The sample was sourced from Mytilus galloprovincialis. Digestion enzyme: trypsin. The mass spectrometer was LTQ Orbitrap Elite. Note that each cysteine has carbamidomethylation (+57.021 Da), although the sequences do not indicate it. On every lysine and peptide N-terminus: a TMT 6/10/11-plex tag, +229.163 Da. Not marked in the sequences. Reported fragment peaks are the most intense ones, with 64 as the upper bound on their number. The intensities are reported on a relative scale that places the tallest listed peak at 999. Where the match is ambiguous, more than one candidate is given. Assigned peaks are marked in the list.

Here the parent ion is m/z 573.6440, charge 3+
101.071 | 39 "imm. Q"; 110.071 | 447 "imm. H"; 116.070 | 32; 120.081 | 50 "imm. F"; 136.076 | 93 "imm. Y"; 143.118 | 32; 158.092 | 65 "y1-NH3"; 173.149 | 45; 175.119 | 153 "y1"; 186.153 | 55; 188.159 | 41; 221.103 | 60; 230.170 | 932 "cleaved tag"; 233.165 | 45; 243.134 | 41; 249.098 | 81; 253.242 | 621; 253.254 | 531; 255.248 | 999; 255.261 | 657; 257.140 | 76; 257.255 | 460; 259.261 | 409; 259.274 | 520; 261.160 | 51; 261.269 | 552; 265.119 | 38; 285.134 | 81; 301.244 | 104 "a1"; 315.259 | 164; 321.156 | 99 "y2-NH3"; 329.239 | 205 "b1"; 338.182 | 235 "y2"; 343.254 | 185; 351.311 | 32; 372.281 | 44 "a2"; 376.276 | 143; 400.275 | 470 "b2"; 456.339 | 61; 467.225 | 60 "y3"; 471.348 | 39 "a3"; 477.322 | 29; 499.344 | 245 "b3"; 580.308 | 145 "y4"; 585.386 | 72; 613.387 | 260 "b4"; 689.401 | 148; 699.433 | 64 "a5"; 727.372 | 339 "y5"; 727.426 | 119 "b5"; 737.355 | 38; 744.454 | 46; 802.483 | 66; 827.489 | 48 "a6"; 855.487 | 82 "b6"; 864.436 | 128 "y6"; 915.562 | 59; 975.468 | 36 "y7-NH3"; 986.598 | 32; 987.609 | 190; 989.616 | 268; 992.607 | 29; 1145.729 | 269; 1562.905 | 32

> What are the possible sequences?
VAVNNQHFLEYR (very high)

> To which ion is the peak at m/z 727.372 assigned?
The peak at m/z 727.372 comes from y5, that is, the last 5 residues (FLEYR), charge 1+.

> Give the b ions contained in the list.
b1, b2, b3, b4, b5 and b6.

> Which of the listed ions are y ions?
y1, y2, y3, y4, y5 and y6.

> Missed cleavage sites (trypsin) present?
Zero.